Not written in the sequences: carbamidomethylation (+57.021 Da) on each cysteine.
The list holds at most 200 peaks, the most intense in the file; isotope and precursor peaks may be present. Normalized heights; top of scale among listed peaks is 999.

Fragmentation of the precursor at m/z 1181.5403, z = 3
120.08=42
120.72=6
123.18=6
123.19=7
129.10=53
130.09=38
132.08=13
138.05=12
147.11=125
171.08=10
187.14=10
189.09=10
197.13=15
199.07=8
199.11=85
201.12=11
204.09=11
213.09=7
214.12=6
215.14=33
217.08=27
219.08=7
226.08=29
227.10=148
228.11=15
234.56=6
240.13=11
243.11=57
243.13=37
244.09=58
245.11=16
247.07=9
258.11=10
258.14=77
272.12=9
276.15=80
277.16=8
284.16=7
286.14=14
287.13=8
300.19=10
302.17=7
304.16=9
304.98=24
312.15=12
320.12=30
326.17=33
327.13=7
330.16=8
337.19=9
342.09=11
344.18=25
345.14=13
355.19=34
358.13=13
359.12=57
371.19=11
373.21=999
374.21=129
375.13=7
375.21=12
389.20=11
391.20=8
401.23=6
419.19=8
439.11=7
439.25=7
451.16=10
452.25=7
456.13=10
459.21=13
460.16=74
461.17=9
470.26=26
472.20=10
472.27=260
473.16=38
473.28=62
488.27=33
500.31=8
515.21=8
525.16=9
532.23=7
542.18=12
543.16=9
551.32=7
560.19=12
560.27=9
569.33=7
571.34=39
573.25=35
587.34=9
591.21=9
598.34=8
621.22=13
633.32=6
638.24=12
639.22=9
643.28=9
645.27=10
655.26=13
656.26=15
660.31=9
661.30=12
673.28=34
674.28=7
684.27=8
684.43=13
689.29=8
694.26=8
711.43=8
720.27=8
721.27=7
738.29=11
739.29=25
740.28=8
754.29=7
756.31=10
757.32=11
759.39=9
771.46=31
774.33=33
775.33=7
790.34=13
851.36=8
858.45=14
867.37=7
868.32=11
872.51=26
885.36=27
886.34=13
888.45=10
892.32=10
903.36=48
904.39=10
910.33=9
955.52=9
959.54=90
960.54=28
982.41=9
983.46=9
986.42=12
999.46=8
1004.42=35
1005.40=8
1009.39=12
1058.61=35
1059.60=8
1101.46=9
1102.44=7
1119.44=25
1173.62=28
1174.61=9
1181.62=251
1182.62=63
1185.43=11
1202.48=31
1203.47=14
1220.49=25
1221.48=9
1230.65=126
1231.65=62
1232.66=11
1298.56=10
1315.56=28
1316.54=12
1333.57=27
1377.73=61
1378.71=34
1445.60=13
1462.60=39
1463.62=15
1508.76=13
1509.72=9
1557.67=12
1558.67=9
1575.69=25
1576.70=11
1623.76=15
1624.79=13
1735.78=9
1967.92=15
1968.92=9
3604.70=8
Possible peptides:
- NQDDSLTETDTLEITDQDMFGDVSTSLVVPEK (0.99)
Modifications: none | Molecular formula: C148H236N36O62S | Calculated mass: 3541.6141 Da | Error: -4.3 ppm | Explained intensity: 76% | From protein: Phosphofurin acidic cluster sorting protein 1 (Pacs1, Q8K212) | Species: Mus musculus | Observed mass: 3541.599 Da | Residues whose order the peaks leave open: N1-Q2, T15-D18
Labelled peaks: 147.11 = y1+ +K | 276.15 = y2+ +E | 373.21 = y3+ +P | 472.27 = y4+ +V | 571.34 = y5+ +V | 684.43 = y6+ +L | 771.46 = y7+ +S | 872.51 = y8+ +T | 959.54 = y9+ +S | 1058.61 = y10+ +V | 1173.62 = y11+ +D | 1230.65 = y12+ +G | 1377.73 = y13+ +F | 1508.76 = y14+ +M | 1967.92 = y18+ | 243.11 = b2+ +NQ | 358.13 = b3+ +D | 473.16 = b4+ +D | 560.19 = b5+ +S | 673.28 = b6+ +L | 774.33 = b7+ +T | 903.36 = b8+ +E | 1004.42 = b9+ +T | 1119.44 = b10+ +D | 1220.49 = b11+ +T | 1333.57 = b12+ +L | 1462.60 = b13+ +E | 1575.69 = b14+ +I | 129.10 = y1-H2O+ | 130.09 = y1-NH3+ | 258.14 = y2-H2O+ | 355.19 = y3-H2O+ | 226.08 = b2-NH3+ | 456.13 = b4-NH3+ | 542.18 = b5-H2O+ | 543.16 = b5-NH3+ | 655.26 = b6-H2O+ | 656.26 = b6-NH3+ | 756.31 = b7-H2O+ | 885.36 = b8-H2O+ | 886.34 = b8-NH3+ | 1202.48 = b11-H2O+ | 1203.47 = b11-NH3+ | 1315.56 = b12-H2O+ | 1316.54 = b12-NH3+ | 1445.60 = b13-NH3+ | 1557.67 = b14-H2O+ | 171.08 = int ST-H2O | 187.14 = int LT-CO | 189.09 = int ST | 197.13 = int VP | 199.07 = int TD-H2O | 199.11 = int PE-CO | 201.12 = int SL | 215.14 = int LT | 217.08 = int TD | 219.08 = int DM-CO | 227.10 = int PE | 243.13 = int LE | 244.09 = int QD | 247.07 = int DM | 272.12 = int GDV | 284.16 = int SLT-H2O | 300.19 = int SLV | 302.17 = int SLT | 312.15 = int DTL-H2O | 320.12 = int FGD | 326.17 = int VPE | 327.13 = int TDQ-H2O | 330.16 = int DTL | 344.18 = int LTE | 345.14 = int TDQ | 359.12 = int QDD | 375.13 = int QDM | 389.20 = int STSL | 419.19 = int FGDV | 451.16 = int DMFG | 459.21 = int DTLE | 460.16 = int TDQD | 120.08 = imm(F) | 228.11 = int PE iso1 | 277.16 = y2+ iso1 | 374.21 = y3+ iso1 | 375.21 = y3+ iso2 | 461.17 = int TDQD iso1 | 473.28 = y4+ iso1 | 775.33 = b7+ iso1 | 960.54 = y9+ iso1 | 1231.65 = y12+ iso1 | 1232.66 = y12+ iso2 | 1558.67 = b14-H2O+ iso1 | 1576.70 = b14+ iso1 | 1968.92 = y18+ iso1

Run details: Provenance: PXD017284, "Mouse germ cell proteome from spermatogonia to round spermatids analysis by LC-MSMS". The biological source of the sample is Mus musculus. Proteins were proteolysed with trypsin. Recorded with HCD fragmentation (instrument: Q Exactive HF).